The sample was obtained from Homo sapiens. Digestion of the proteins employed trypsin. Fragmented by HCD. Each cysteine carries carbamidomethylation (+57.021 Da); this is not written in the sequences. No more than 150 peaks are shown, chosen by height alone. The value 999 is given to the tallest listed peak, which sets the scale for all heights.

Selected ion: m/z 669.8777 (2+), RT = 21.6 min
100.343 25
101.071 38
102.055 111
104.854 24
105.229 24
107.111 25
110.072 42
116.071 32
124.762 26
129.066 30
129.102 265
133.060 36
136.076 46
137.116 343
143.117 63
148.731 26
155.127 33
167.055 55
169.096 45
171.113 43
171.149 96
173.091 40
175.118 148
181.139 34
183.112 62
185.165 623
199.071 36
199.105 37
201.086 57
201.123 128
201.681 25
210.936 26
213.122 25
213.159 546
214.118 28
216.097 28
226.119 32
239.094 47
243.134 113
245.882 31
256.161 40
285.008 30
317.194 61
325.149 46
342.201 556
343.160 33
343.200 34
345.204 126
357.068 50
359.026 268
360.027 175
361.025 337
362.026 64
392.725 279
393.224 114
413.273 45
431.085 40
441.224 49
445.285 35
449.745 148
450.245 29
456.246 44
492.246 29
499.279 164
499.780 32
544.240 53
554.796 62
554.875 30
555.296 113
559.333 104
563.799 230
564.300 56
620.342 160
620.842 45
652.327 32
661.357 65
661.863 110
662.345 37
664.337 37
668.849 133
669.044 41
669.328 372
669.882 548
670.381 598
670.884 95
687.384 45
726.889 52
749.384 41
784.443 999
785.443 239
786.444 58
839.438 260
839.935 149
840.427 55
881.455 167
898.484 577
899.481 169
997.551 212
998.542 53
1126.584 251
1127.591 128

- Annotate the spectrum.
  101.07 = immonium Q; 102.06 = immonium E; 175.12 = y1; 185.17 = a2; 213.16 = b2; 214.12 = int. VN; 226.12 = int. PQ; 243.13 = int. LE; 317.19 = y3; 325.15 = int. EVN-18; 342.20 = b3; 343.16 = int. EVN; 392.73 = y7^2; 393.22 = y7^2 M+1; 445.29 = y4; 449.75 = y8^2; 450.25 = y8^2 M+1; 456.25 = int. LEVN; 499.28 = y9^2; 499.78 = y9^2 M+1; 554.80 = y10-18^2; 559.33 = y5; 563.80 = y10^2; 564.30 = y10^2 M+1; 620.34 = y11^2; 620.84 = y11^2 M+1; 661.36 = parent-17^2; 687.38 = y6; 784.44 = y7; 785.44 = y7 M+1; 786.44 = y7 M+2; 881.46 = y8-17; 898.48 = y8; 899.48 = y8 M+1; 997.55 = y9; 1126.58 = y10; 1127.59 = y10 M+1

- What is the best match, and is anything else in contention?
  VLEVNPQNKAAR (confidence 99%)

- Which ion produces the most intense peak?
  The peak at m/z 784.443 is assigned to y7, which represents the last 7 residues (PQNKAAR), charge 1+.

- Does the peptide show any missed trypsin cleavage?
  Cleavage did not occur after K9; the total is 1.

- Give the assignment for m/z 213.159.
  The ion at m/z 213.159 is b2, corresponding to the first 2 residues (VL), charge 1+.

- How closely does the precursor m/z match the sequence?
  -0.5 ppm, based on a calculated m/z of 669.8781.